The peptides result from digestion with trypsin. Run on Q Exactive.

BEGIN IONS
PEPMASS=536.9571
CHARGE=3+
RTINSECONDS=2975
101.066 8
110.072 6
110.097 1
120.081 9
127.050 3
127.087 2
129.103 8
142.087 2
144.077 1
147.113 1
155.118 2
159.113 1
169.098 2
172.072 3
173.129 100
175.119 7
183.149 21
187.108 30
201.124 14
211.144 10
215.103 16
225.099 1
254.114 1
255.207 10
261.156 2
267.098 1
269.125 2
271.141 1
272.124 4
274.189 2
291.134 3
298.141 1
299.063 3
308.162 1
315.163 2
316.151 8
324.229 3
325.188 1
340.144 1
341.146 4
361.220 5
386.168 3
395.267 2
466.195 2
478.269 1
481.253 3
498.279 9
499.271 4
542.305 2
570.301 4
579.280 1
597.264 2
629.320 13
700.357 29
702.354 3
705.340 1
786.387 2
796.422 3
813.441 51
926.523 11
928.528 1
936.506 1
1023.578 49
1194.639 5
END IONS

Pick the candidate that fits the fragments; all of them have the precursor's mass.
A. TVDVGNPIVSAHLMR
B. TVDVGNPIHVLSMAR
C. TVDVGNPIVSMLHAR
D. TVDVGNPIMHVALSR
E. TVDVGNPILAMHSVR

Best fit: E
Matches (b and y ions) = 8 for A, 8 for B, 8 for C, 8 for D and 14 for E.

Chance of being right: 99%
Fragment matches: 110.072 imm H | 144.077 internal GN-CO | 159.113 internal SV-CO | 169.098 internal SV-H2O | 172.072 internal GN | 173.129 a2+ | 175.119 y1+ | 183.149 internal PI-CO | 187.108 internal SV | 201.124 b2+ | 211.144 internal PI | 215.103 internal VD | 225.099 internal HS | 269.125 internal GNP | 271.141 internal VGN | 272.124 internal DVG | 274.189 y2+ | 298.141 b3-H2O+ | 315.163 y5++ | 316.151 b3+ | 324.229 internal PIL | 325.188 internal NPI | 340.144 internal AMH | 361.220 y3+ | 386.168 internal DVGN | 395.267 internal PILA | 481.253 y4-NH3+ | 498.279 y4+ | 629.320 y5+ | 700.357 y6+ | 796.422 b8+ | 813.441 y7+ | 926.523 y8+ | 1023.578 y9+ | 1194.639 y11+